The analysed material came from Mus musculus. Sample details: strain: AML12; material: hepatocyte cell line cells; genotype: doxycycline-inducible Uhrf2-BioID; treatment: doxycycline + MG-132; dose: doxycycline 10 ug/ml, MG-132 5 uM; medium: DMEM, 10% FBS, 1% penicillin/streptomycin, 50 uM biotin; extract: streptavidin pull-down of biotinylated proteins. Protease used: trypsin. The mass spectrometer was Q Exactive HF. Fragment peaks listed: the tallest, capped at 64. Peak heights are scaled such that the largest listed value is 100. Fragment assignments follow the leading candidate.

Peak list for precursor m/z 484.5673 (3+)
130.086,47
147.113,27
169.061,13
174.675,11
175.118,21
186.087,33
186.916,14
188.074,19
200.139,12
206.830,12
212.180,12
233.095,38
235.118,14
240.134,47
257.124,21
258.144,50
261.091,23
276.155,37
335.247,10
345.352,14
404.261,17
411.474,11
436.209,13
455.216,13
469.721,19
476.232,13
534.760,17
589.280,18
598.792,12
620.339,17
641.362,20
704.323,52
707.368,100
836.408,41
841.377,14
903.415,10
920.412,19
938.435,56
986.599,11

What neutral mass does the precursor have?
1450.680 Da, where the mass equals 3 times (m/z − 1.00728).

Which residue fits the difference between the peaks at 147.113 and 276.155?
Observed 129.042, residue mass 129.043, matched to glutamate (E).

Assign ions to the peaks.
147.113	y1+
276.155	y2+
476.232	y4+
704.323	y7+
841.377	y8+
938.435	y9+
469.721	y9++
257.124	b3+
130.086	y1-NH3+
258.144	y2-H2O+
920.412	y9-H2O+
589.280	y11-H2O++

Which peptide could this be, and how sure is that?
{"AGQEKPHGGNAEEK": "99%"}

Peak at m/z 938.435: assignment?
m/z 938.435 represents y9+, namely the last 9 residues (PHGGNAEEK), charge 1+.